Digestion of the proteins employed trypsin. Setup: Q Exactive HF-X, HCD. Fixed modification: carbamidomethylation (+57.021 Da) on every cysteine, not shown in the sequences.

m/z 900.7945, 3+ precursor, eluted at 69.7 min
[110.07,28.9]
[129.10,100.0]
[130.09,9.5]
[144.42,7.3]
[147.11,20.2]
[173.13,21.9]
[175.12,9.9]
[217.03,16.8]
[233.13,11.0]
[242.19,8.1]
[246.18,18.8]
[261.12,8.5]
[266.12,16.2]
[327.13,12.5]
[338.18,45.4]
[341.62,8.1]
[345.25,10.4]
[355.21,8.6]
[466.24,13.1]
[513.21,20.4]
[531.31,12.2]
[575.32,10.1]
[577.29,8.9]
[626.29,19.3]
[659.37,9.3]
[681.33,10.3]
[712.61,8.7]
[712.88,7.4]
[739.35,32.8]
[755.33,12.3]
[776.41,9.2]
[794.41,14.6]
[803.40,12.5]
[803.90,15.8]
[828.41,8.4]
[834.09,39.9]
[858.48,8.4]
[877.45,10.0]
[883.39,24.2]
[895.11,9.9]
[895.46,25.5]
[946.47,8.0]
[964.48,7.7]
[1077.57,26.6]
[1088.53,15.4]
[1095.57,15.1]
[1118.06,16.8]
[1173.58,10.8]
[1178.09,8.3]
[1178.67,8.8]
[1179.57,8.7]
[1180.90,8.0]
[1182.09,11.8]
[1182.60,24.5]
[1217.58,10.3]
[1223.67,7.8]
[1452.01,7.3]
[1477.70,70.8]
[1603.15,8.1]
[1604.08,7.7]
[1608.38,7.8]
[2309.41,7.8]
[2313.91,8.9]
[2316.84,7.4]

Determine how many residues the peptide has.
Peptide length = 23 residues.

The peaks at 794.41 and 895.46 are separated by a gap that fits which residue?
The interval measures 101.05 and matches threonine (T), residue mass 101.05.

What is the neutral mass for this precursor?
M = (m/z − 1.00728) × 3 = 2699.362 Da.

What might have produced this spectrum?
TVHQNTITSLKPYEWNEQGEVVK [very high, 99%]

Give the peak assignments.
| m/z | ion |
|---|---|
| 110.07 | imm(H) |
| 129.10 | y1-H2O |
| 130.09 | y1-NH3 |
| 147.11 | y1 |
| 173.13 | y3^2 |
| 233.13 | internal PY-CO |
| 242.19 | internal LK |
| 246.18 | y2 |
| 261.12 | internal PY |
| 266.12 | internal HQ |
| 338.18 | b3 |
| 345.25 | y3 |
| 466.24 | b4 |
| 531.31 | y5 |
| 659.37 | y6 |
| 681.33 | b6 |
| 739.35 | y12^2 |
| 776.41 | b7-H2O |
| 794.41 | b7 |
| 803.40 | y13^2 |
| 803.90 | y13^2 13C |
| 834.09 | y21^3 |
| 877.45 | b8-H2O |
| 895.11 | prec-NH3^3 |
| 895.46 | b8 |
| 964.48 | b9-H2O |
| 1077.57 | b10-H2O |
| 1088.53 | y9 |
| 1095.57 | b10 |
| 1118.06 | y19^2 |
| 1173.58 | y20-NH3^2 |
| 1182.09 | y20^2 |
| 1182.60 | y20^2 13C |
| 1217.58 | y10 |
| 1223.67 | b11 |
| 1477.70 | y12 |